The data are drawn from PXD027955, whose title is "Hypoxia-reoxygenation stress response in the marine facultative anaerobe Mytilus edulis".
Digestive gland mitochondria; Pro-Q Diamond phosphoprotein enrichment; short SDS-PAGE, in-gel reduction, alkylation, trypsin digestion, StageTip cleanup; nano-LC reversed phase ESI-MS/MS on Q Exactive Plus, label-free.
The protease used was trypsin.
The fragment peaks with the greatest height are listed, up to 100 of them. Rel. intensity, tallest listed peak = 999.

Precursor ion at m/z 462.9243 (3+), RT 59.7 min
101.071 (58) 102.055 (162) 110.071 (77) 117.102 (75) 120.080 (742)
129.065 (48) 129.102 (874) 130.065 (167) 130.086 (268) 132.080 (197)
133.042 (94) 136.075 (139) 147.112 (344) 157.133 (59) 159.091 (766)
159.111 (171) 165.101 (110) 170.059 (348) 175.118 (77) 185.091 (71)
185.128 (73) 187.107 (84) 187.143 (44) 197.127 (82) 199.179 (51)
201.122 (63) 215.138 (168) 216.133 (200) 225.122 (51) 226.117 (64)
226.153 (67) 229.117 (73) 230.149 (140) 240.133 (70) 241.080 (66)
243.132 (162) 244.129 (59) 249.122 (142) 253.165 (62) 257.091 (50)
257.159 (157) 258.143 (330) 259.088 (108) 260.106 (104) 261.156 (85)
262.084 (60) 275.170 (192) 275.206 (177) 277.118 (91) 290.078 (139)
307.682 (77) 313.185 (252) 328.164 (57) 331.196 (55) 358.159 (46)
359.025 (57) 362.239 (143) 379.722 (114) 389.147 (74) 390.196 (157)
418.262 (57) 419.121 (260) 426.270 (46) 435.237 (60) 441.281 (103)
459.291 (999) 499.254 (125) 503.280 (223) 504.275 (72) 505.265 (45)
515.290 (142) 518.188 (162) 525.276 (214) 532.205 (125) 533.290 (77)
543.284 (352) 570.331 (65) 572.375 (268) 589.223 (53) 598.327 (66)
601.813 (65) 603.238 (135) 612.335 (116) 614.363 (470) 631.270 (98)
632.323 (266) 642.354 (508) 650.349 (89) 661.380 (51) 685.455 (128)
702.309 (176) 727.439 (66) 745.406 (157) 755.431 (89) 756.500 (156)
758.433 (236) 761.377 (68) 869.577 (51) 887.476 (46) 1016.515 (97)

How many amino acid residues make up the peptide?
Number of residues: 12.

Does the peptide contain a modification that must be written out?
Yes (carbamidomethylation on C2).

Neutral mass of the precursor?
1385.751 Da, which is the difference m/z − 1.00728 multiplied by 3.

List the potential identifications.
VC[Carbamidomethyl]EEIAILPSKK (0.90)

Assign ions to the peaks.
147.112 → y1
275.206 → y2
362.239 → y3
459.291 → y4
230.149 → y4++
572.375 → y5
685.455 → y6
756.500 → y7
869.577 → y8
260.106 → b2
389.147 → b3
518.188 → b4
631.270 → b5
702.309 → b6
129.102 → y1-H2O
130.086 → y1-NH3
441.281 → y4-H2O
313.185 → internal-PSK
419.121 → internal-C[Carbamidomethyl]EE
426.270 → internal-LPSK
532.205 → internal-C[Carbamidomethyl]EEI
102.055 → E immonium
133.042 → C(cam) immonium

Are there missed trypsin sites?
1, after K11.

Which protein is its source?
Small ribosomal subunit protein eS17 (MEDL_10275, A0A8S3QLB0), residues 67 to 78.